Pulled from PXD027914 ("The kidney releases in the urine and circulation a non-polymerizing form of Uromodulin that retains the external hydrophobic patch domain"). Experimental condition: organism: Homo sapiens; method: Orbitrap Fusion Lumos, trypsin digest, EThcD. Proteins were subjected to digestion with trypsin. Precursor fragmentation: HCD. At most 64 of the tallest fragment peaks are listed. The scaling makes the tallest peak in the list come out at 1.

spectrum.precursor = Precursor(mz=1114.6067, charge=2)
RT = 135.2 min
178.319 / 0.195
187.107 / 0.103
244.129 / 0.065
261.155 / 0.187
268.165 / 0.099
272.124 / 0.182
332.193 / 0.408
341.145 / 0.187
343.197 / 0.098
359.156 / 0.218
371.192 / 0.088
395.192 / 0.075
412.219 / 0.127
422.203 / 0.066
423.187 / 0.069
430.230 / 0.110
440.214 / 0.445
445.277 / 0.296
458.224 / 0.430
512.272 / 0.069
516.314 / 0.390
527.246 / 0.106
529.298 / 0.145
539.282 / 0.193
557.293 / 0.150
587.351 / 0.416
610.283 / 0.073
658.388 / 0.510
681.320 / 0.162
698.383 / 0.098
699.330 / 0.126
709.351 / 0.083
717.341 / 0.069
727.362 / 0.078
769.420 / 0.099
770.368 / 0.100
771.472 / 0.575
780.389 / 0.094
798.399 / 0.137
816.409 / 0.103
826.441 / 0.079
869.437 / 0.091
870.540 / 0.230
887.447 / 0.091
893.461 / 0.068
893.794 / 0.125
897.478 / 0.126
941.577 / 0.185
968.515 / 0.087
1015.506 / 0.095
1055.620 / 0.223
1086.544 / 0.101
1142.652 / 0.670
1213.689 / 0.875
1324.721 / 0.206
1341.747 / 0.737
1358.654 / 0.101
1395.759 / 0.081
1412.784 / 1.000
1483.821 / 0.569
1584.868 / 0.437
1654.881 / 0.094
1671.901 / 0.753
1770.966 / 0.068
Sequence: VSVGDVSTAAQASNAVLAAAIANK - fairly confident
Modified residues: none
Elemental formula: C94H162N28O34
Monoisotopic mass: 2227.1808 Da
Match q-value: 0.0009
Observed mass: 2227.199 Da
Order not fixed by the main ion series: V1-S2, V3-G4, N23-K24
Fragment annotation: b2 at 187.107, y2-NH3 at 244.129, y2 at 261.155, b3-H2O at 268.165, int. VGD at 272.124, y3 at 332.193, b4 at 343.197, int. SVGD at 359.156, int. VGDV at 371.192, a5 at 430.230, b5-H2O at 440.214, y4 at 445.277, b5 at 458.224, y5 at 516.314, a6 at 529.298, b6-H2O at 539.282, b6 at 557.293, y6 at 587.351, y7 at 658.388, y15-NH3++ at 698.383, b8-H2O at 727.362, y8 at 771.472, b9-H2O at 798.399, b9 at 816.409, b10-H2O at 869.437, y9 at 870.540, b10 at 887.447, y10 at 941.577, b11 at 1015.506, y11 at 1055.620, b12 at 1086.544, y12 at 1142.652, y13 at 1213.689, y14-NH3 at 1324.721, y14 at 1341.747, b15 at 1358.654, y15-NH3 at 1395.759, y15 at 1412.784, y16 at 1483.821, y17 at 1584.868, y18-NH3 at 1654.881, y18 at 1671.901, y19 at 1770.966